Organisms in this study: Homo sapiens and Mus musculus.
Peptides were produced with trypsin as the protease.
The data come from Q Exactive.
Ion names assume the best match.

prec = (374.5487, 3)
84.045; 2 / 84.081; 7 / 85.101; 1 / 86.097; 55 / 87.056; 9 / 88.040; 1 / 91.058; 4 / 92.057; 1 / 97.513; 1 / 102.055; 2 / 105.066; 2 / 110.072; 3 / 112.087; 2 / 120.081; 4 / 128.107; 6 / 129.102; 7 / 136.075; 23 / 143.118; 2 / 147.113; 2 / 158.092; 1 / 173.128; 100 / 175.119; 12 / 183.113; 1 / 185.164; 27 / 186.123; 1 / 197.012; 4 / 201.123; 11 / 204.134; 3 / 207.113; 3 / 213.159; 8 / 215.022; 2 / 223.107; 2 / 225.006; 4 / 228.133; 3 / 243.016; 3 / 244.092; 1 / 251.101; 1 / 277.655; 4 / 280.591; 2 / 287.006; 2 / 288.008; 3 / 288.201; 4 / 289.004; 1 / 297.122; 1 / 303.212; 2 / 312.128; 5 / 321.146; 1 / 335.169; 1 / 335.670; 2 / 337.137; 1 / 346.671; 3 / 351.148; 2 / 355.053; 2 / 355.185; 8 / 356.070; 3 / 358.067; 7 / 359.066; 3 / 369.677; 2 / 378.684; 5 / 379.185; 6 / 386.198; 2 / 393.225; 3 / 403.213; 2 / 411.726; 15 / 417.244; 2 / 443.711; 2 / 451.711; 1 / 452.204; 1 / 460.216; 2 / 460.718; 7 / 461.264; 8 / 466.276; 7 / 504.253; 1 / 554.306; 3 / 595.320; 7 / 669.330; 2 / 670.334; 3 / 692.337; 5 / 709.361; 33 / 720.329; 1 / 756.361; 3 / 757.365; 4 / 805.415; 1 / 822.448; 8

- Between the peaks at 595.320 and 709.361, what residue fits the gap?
  The residue matching the gap of 114.041 is asparagine (N), residue mass 114.043.

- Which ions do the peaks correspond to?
  immonium E-H2O 84.05
immonium K-NH3 84.08
immonium L/I 86.10
immonium N 87.06
immonium E 102.06
immonium R-NH3 112.09
immonium Y 136.08
y1-NH3 158.09
a2 173.13
y1 175.12
b2-H2O 183.11
internal-IV-CO 185.16
b2 201.12
internal-IV 213.16
internal-LN 228.13
internal-NE 244.09
y2 303.21
y5-NH3 2+ 346.67
y5 2+ 355.19
y6-NH3 2+ 403.21
y6 2+ 411.73
y7 2+ 461.26
y3 466.28
y4 595.32
y5-NH3 692.34
y5 709.36
y6-NH3 805.42
y6 822.45

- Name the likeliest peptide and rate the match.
  - SIVLNEYKR: near certain
Likely co-fragmented peptide: SLYSDHELR [z=3] - y2 288.20, y3 417.24, y4 554.31, y5 669.33, y6 756.36